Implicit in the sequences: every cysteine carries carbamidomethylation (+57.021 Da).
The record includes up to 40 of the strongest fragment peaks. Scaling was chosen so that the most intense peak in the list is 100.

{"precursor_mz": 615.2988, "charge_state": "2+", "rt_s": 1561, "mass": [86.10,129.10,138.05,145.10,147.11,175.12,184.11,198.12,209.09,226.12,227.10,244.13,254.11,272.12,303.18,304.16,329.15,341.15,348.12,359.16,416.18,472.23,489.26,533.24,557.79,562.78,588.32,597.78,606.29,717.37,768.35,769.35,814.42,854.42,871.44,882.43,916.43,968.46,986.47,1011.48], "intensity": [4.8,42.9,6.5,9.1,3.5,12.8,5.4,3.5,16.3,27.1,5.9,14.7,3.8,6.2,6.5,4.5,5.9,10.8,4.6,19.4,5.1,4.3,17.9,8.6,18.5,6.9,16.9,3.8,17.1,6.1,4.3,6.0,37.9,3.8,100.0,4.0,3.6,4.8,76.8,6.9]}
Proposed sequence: DKDGPEVWQR - very high, 99%
Elemental formula: C53H80N16O18; Precursor mass error: -0.5 ppm; Explained intensity: 72%; Cleavages seen: 9 of 9; Measured neutral mass: 1228.583 Da; Residues whose order the peaks leave open: none
Identified fragments: y7 (871.44) | y8 (986.47) | y6 (814.42) | b2-H2O (226.12) | b3 (359.16) | y9^2+ (557.79) | y3 (489.26) | prec-H2O^2+ (606.29) | y4 (588.32) | b2 (244.13) | y1 (175.12) | b3-H2O (341.15) | y2 (303.18) | y5 (717.37) | b2-NH3 (227.10) | b4 (416.18) | y8-H2O (968.46) | y3-NH3 (472.23) | y7-NH3 (854.42)

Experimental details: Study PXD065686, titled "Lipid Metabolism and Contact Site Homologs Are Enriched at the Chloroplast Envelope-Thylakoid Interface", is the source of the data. The sample comes from Lathyrus oleraceus. Conditions of this sample: material: chloroplast membrane fraction; extract: sucrose gradient membrane fraction, in-gel tryptic digest. Proteins were subjected to digestion with trypsin. Tandem mass spectra were obtained on Orbitrap Eclipse.